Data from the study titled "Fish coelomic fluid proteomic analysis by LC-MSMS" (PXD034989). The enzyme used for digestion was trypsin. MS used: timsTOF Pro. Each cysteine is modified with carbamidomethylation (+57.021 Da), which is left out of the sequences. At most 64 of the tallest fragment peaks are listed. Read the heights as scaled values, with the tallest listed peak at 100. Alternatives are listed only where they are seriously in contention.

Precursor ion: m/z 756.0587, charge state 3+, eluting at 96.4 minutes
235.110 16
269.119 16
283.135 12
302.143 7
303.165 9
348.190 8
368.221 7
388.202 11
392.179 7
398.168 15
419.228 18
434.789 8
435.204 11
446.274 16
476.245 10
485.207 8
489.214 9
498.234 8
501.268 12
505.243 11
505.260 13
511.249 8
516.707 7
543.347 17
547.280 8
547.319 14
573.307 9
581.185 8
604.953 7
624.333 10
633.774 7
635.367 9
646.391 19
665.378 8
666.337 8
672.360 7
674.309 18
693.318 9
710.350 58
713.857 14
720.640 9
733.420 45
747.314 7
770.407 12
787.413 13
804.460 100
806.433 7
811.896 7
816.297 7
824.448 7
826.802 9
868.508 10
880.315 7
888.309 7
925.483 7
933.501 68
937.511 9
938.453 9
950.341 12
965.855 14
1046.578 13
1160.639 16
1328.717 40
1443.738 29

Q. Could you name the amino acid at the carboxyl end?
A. Lysine, i.e. K.

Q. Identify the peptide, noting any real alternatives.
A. AQSFIYIDPANIEASVTWLK, 0.99

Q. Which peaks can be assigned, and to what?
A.
- 269.119: b3-H2O
- 348.190: int(SFI)
- 392.179: int(YID)
- 398.168: int(DPAN)
- 446.274: y3
- 476.245: int(QSFI)
- 505.260: int(IYID)
- 511.249: int(SFIY)
- 547.280: b5
- 547.319: y4
- 646.391: y5
- 693.318: b6-NH3
- 710.350: b6
- 713.857: y13-NH3²⁺
- 733.420: y6
- 770.407: y14-NH3²⁺
- 804.460: y7
- 933.501: y8
- 938.453: b8
- 1046.578: y9
- 1160.639: y10
- 1328.717: y12
- 1443.738: y13

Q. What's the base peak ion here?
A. m/z 804.460, ion y7, the last 7 residues (ASVTWLK), charge 1+.